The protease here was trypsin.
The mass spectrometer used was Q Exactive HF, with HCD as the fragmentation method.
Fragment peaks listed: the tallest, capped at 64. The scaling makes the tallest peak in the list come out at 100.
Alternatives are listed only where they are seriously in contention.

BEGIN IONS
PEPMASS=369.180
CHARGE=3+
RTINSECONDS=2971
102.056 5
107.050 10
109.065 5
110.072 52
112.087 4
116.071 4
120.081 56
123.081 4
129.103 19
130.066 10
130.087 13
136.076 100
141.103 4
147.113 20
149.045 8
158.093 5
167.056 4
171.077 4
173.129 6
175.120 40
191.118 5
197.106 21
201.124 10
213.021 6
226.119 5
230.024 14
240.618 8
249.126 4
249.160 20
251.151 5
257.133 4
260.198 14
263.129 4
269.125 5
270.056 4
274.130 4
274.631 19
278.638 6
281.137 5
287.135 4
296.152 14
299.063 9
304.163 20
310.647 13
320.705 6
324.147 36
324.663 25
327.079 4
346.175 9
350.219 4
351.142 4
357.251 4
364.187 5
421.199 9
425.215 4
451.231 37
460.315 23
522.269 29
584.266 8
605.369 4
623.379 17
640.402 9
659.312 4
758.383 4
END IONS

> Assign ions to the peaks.
175.120 is y1 +R; 304.163 is y2 +E; 451.231 is y3 +F; 226.119 is y3^2; 522.269 is y4 +A; 324.147 is b2 +HW; 421.199 is b3 +P; 584.266 is b4 +Y; 158.093 is y1-NH3; 287.135 is y2-NH3; 296.152 is a2; 102.056 is E immonium; 110.072 is H immonium; 112.087 is R-NH3 immonium; 120.081 is F immonium; 136.076 is Y immonium

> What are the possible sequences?
HWPYAFER
Probability correct: 0.99

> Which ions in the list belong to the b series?
b2, b3 and b4.